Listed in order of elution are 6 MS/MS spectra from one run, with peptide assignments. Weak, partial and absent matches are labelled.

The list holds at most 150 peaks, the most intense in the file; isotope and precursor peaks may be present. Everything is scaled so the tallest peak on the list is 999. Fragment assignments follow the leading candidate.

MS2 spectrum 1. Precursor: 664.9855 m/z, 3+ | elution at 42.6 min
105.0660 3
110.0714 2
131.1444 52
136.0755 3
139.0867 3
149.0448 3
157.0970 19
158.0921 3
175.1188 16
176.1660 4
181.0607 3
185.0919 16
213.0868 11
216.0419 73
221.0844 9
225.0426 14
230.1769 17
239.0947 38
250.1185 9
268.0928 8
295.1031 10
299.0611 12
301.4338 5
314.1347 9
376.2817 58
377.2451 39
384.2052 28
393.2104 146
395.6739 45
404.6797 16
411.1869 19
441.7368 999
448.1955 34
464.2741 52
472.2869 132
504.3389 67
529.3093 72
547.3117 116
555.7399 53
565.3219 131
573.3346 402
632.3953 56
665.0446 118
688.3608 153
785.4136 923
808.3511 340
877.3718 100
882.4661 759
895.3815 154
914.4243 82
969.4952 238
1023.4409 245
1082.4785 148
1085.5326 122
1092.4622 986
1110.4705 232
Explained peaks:
441.7368 → y8(2+)
1092.4622 → b7-H2O
785.4136 → y7
882.4661 → y8
573.3346 → y5
808.3511 → b4
1023.4409 → b6
969.4952 → y9
1110.4705 → b7
895.3815 → b5
688.3608 → y6
1082.4785 → a7
393.2104 → y7(2+)
472.2869 → y4
565.3219 → b3
547.3117 → b3-H2O
877.3718 → b5-H2O
216.0419 → Y(ph) immonium
464.2741 → b2
131.1444 → tag reporter
384.2052 → y7-H2O(2+)
411.1869 → PPDT internal
157.0970 → SP-CO internal
185.0919 → SP internal
175.1188 → y1
213.0868 → PD internal
314.1347 → PDT internal
136.0755 → Y immonium
158.0921 → y1-NH3
Likeliest peptide: (+229.16)-FSTY(+79.97)SQSPPDTPSLR isolated at M+1, 0.99
Modifications: a TMT 6/10/11-plex tag on the N-terminus and phosphorylation on Y4; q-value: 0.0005; Organism: Homo sapiens

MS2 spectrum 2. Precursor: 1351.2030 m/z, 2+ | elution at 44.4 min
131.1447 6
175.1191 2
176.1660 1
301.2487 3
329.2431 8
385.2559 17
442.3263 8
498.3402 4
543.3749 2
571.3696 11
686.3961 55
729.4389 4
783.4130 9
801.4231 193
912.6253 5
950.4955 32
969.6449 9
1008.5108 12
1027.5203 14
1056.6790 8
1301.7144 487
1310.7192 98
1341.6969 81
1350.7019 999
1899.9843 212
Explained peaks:
1350.7019 → prec(2+)
1301.7144 → prec-H3PO4(2+)
1899.9843 → y15
801.4231 → b5
1341.6969 → prec-H2O(2+)
686.3961 → b4
950.4955 → y15(2+)
385.2559 → y3
1027.5203 → b7
571.3696 → b3
783.4130 → b5-H2O
969.6449 → y7
442.3263 → b2
1056.6790 → y8
329.2431 → b1
131.1447 → tag reporter
912.6253 → y6
498.3402 → y4
301.2487 → a1
543.3749 → a3
175.1191 → y1
Likeliest peptide: (+229.16)-VLEDDPEATY(+79.97)TTSGGK(+229.16)IPIR isolated at M+1, 0.75; alternatively (+229.16)-VLEDDPEAT(+79.97)YTTSGGK(+229.16)IPIR isolated at M+1, 0.05

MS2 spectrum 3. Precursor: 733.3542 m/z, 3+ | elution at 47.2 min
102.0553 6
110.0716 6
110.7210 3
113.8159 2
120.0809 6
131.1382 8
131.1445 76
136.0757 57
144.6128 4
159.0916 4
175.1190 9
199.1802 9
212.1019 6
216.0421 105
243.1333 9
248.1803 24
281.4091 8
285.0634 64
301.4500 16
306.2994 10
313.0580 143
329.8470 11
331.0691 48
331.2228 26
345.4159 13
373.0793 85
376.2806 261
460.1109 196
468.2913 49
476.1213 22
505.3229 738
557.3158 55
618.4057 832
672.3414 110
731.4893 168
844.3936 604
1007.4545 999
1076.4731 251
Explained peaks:
1007.4545 → b7
618.4057 → y3
505.3229 → y2
844.3936 → b6
376.2806 → y1
1076.4731 → b8-H2O
460.1109 → SY(+79.97)E internal
731.4893 → y4
313.0580 → SY(+79.97)-H2O internal
672.3414 → b4
216.0421 → Y(ph) immonium
373.0793 → Y(+79.97)E internal
131.1445 → tag reporter
136.0757 → Y immonium
557.3158 → b3
331.0691 → SY(+79.97) internal
331.2228 → b1
243.1333 → EI internal
131.1382 → tag reporter
102.0553 → E immonium
Likeliest peptide: (+229.16)-TPEDGDYSY(+79.97)EIIEK(+229.16) isolated at M+1, 0.80; alternatively (+229.16)-TPEDGDYS(+79.97)YEIIEK(+229.16) isolated at M+1, 0.15
Organism: Homo sapiens

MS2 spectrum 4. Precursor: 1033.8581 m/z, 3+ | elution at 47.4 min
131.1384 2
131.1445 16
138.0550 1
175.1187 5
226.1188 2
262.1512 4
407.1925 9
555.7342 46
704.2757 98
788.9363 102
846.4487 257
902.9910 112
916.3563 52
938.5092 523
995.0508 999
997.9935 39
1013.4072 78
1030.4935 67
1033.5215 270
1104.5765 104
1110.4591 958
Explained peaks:
995.0508 → b15(2+)
1110.4591 → y10
938.5092 → b14(2+)
1033.5215 → prec(3+)
846.4487 → b12(2+)
902.9910 → b13(2+)
1104.5765 → b9
788.9363 → b11(2+)
704.2757 → y6
1013.4072 → y9
916.3563 → y8
555.7342 → y10(2+)
997.9935 → y16(2+)
131.1445 → tag reporter
407.1925 → PPPD internal
175.1187 → y1
262.1512 → y2
131.1384 → tag reporter
Likeliest peptide: (+229.16)-SSSTGNLLDK(+229.16)DDLAIPPPDY(+79.97)GAASR isolated at M+1, 0.90
Modifications: a TMT 6/10/11-plex tag on the N-terminus, a TMT 6/10/11-plex tag on K10 and phosphorylation on Y20; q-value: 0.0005; Organism: Homo sapiens

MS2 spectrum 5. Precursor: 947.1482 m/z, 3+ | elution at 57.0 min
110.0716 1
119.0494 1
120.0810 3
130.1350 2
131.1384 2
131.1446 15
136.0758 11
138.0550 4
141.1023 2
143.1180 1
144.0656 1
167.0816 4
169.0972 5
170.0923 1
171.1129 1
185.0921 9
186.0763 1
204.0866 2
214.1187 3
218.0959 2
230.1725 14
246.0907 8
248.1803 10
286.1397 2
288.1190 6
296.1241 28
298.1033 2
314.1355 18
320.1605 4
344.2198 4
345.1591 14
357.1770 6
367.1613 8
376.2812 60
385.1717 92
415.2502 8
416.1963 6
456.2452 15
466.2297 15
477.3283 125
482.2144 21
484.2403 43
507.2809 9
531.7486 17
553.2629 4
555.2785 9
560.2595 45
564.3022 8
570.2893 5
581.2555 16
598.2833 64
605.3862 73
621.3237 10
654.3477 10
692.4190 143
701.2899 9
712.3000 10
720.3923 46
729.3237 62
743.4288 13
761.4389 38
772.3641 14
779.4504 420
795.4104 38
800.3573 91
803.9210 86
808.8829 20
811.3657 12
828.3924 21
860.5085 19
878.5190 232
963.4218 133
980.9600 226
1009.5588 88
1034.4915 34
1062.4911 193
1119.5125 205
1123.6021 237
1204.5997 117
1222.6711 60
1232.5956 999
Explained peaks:
1232.5956 → b9
779.4504 → y5
1123.6021 → y8
878.5190 → y6
1119.5125 → b8
1062.4911 → b7
692.4190 → y4
963.4218 → b6
477.3283 → y2
1204.5997 → a9
385.1717 → PSEA internal
1009.5588 → y7
803.9210 → y13(2+)
605.3862 → y3
598.2833 → PSEAVN internal
1222.6711 → y9
376.2812 → y1
720.3923 → b5
484.2403 → PSEAV internal
761.4389 → y5-H2O
795.4104 → y13-NH3(2+)
1034.4915 → a7
296.1241 → PSE-H2O internal
860.5085 → y6-H2O
314.1355 → PSE internal
131.1446 → tag reporter
230.1725 → cleaved tag
345.1591 → VNM internal
136.0758 → Y immonium
621.3237 → b4
185.0921 → PS internal
507.2809 → b2
564.3022 → b3
246.0907 → NM internal
416.1963 → AVNM internal
288.1190 → SEA internal
167.0816 → PS-H2O internal
214.1187 → VN internal
218.0959 → NM-CO internal
130.1350 → tag reporter
131.1384 → tag reporter
171.1129 → GL internal
143.1180 → GL-CO internal
Likeliest peptide: (+229.16)-NYGGVY(+79.97)VGLPSEAVNMVSSQTK(+229.16) isolated at M+1, 0.70; alternatively (+229.16)-NY(+79.97)GGVYVGLPSEAVNMVSSQTK(+229.16) isolated at M+1, 0.25
Organism: Homo sapiens

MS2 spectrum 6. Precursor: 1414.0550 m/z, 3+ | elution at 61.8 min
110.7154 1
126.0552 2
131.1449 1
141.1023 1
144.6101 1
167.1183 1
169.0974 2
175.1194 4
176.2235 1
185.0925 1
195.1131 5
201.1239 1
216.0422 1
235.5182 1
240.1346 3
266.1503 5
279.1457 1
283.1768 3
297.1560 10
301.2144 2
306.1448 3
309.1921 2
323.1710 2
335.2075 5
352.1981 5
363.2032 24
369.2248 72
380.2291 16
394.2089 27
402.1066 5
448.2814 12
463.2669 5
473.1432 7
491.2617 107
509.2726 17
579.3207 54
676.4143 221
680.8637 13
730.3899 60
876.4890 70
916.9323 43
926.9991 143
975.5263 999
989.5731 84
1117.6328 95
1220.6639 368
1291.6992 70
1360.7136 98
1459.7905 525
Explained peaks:
975.5263 → y20(2+)
1459.7905 → y15
1220.6639 → y12
676.4143 → y6
926.9991 → y19(2+)
491.2617 → PPPAQ internal
1360.7136 → b10
1117.6328 → b8
989.5731 → b7
369.2248 → y3
876.4890 → b6
1291.6992 → y13
579.3207 → b3
394.2089 → PPAQ internal
363.2032 → PPPA internal
297.1560 → PAQ internal
473.1432 → TY(+79.97)GA internal
195.1131 → PP internal
402.1066 → TY(+79.97)G internal
266.1503 → PPA internal
352.1981 → y3-NH3
175.1194 → y1
240.1346 → PAA internal
169.0974 → PA internal
167.1183 → PP-CO internal
216.0422 → Y(ph) immonium
185.0925 → PS internal
141.1023 → PA-CO internal
131.1449 → tag reporter
201.1239 → SI internal
Likeliest peptide: (+229.16)-AFMPSILQNETY(+79.97)GALLSGSPPPAQPAAPSTTSAPPLPPR isolated at M+1, 0.35; alternatively (+229.16)-AFMPSILQNETYGALLSGS(+79.97)PPPAQPAAPSTTSAPPLPPR isolated at M+1, 0.30; alternatively (+229.16)-AFMPSILQNET(+79.97)YGALLSGSPPPAQPAAPSTTSAPPLPPR isolated at M+1, 0.10; alternatively (+229.16)-AFMPSILQNETYGALLS(+79.97)GSPPPAQPAAPSTTSAPPLPPR isolated at M+1, 0.10
Organism: Homo sapiens

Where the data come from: Species: Homo sapiens. Sample conditions: material: KRAS G12C lung cancer cell lines; genotype: KRAS G12C; extract: phosphotyrosine peptide enrichment (anti-pY-1000 and IMAC). Enzyme used for proteolysis: trypsin. MS/MS acquired on Q Exactive.